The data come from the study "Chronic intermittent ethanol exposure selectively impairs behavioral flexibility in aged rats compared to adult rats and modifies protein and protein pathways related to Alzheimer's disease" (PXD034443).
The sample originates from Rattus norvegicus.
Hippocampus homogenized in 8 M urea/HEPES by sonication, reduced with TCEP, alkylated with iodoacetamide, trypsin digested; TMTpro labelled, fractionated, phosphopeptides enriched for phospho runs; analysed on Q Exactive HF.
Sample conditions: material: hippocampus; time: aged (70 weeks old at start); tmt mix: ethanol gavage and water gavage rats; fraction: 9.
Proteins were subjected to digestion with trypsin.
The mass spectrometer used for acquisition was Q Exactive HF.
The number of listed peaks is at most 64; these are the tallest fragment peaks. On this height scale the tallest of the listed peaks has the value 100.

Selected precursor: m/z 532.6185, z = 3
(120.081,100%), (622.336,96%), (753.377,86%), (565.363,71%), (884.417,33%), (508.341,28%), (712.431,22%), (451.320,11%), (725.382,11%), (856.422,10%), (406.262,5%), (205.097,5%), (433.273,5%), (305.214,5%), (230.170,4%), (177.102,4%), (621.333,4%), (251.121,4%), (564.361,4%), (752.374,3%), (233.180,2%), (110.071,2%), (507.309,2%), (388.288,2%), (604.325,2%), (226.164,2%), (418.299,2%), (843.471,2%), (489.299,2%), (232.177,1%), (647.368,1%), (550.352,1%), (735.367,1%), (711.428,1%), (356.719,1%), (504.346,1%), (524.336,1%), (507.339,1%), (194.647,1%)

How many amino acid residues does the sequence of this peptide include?
9 residues long.

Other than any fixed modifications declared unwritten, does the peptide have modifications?
Yes, list a TMTpro tag on the N-terminus and a TMTpro tag on K9.

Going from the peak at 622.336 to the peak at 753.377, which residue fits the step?
Difference 131.041, in line with methionine (M) (residue mass 131.040).

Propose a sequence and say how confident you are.
[+304.2071]-TTDMMFGGK[+304.2071]
Estimated confidence: 0.99

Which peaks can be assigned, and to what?
immonium F at 120.081, internal FG-CO at 177.102, internal FG at 205.097, y1(2+) at 226.164, tag ion at 305.214, y4(2+) at 356.719, b1 at 406.262, y1 at 451.320, b2-H2O at 489.299, b2 at 507.309, y2 at 508.341, y3 at 565.363, b3-H2O at 604.325, b3 at 622.336, y4 at 712.431, a4 at 725.382, b4-H2O at 735.367, b4 at 753.377, y5 at 843.471, a5 at 856.422, b5 at 884.417

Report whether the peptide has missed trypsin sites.
Missed sites: 0.